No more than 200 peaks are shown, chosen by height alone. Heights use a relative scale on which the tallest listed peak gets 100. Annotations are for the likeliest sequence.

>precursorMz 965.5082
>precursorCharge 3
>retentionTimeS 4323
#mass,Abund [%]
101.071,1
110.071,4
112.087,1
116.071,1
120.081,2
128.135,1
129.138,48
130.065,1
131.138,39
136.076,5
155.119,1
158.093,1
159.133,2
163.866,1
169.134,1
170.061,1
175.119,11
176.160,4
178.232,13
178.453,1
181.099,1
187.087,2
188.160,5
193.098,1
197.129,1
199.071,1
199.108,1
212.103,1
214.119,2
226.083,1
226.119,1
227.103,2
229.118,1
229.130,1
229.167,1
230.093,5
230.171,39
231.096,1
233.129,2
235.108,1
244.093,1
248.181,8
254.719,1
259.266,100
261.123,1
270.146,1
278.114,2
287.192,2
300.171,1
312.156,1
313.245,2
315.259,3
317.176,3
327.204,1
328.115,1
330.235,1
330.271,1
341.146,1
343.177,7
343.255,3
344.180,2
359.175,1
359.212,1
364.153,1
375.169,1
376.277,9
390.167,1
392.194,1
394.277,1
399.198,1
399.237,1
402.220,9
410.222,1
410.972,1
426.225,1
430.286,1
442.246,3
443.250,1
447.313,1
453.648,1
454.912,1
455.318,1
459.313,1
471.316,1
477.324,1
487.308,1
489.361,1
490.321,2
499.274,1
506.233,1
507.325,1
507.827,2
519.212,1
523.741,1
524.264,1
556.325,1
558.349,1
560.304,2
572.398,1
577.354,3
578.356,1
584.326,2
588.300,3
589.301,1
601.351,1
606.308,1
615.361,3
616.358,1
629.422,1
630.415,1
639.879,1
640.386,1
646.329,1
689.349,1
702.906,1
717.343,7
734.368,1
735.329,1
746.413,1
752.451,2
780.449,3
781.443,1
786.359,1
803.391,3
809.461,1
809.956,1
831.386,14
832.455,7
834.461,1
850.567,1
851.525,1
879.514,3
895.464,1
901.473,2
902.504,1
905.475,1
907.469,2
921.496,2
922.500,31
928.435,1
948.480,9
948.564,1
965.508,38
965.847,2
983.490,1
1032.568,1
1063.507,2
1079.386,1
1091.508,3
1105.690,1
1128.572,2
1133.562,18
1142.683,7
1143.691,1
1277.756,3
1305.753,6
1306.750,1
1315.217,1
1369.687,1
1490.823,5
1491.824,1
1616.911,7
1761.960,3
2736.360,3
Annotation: Imm-Q = 101.071; Imm-R-NH3 = 112.087; tag reporter = 128.135; tag reporter = 129.138; tag reporter = 131.138; Imm-Y = 136.076; y1-NH3 = 158.093; y1 = 175.119; cleaved tag = 230.171; b1 = 287.192; ENP internal = 341.146; YEA internal = 364.153; NPY internal = 375.169; PEY internal = 390.167; y3-NH3 = 399.237; b2 = 402.220; PEYE internal = 519.212; a3 = 560.304; TLK(tmt) internal = 572.398; b3 = 588.300; b3 iso1 = 589.301; y5 = 615.361; a4 = 689.349; b4 = 717.343; a5 = 803.391; b5 = 831.386; y13 2+ = 902.504; y7 = 907.469; b12-NH3 2+ = 921.496; b6 = 928.435; p 3+ = 965.508; p 3+ iso1 = 965.847; y15 2+ = 1032.568; a7 = 1063.507; b7 = 1091.508; y9 = 1133.562; y10 = 1490.823; y10 iso1 = 1491.824; b11 = 1761.960
Peptide: (tmt)-GDWENPYVTLK(tmt)PEYEAQQIR
Confidence: almost certain, 99%
Mods: a TMT 6/10/11-plex tag on the N-terminus and a TMT 6/10/11-plex tag on K11 | Molecular formula: C126[13C]8H202N30[15N]2O39 | Theoretical neutral mass: 2893.5016 Da | Error: +0.4 ppm | Share of listed intensity explained: 44% | Bond coverage: 12 of 19 | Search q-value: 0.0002 | Order not fixed by the main ion series: V8-L10, P12-E13, Y14-E15, A16-I19

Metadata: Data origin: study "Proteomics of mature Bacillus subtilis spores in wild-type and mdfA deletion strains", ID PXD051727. Species of origin: Bacillus subtilis PY79. Experimental condition: strain: PY79; material: mature spores; extract: high pH reversed-phase peptide fraction; fraction: 4. Protease used: trypsin. Spectra from Orbitrap Fusion.